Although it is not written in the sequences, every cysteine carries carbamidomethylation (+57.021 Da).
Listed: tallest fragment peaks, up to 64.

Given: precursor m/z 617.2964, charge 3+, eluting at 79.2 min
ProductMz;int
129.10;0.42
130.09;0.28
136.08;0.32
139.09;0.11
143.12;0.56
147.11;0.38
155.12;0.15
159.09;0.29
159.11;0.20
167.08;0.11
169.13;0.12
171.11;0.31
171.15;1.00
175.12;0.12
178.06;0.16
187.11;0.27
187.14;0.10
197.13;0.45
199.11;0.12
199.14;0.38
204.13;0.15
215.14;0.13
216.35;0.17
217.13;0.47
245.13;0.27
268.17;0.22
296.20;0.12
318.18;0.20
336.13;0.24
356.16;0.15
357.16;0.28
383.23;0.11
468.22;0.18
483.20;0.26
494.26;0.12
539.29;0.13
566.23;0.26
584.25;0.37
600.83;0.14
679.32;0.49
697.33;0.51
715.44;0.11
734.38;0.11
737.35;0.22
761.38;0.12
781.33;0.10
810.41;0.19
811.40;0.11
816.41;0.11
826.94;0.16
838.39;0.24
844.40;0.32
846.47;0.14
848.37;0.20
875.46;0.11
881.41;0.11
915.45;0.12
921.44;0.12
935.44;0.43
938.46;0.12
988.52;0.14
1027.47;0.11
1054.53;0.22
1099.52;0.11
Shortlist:
#1 (+26)-DGHFTLFAPTNEAFEK, probability 85%
#2 anything else, probability 15%
Modifications: an acetaldehyde adduct on the N-terminus; Cleavages seen: 10 of 15; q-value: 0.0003; Observed mass: 1848.867 Da; Order not shown by the fragments: D1-H3, N11-E12, A13-E15
Assignments:
y1-18 129.10
y1-17 130.09
y1 147.11
b3 336.13
y8^2+ 468.22
b4 483.20
y4 494.26
b5-18 566.23
b5 584.25
b6-18 679.32
b6 697.33
y6 737.35
a7 816.41
y7 838.39
b7 844.40
b8 915.45
y8 935.44

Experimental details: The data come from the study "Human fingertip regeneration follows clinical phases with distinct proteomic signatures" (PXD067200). The sample was obtained from Homo sapiens. Recorded for this sample: material: wound fluid; clinical group: fingertip amputation wound; treatment: silicone finger cap. Digestion protease: trypsin. Data were collected on Q Exactive HF.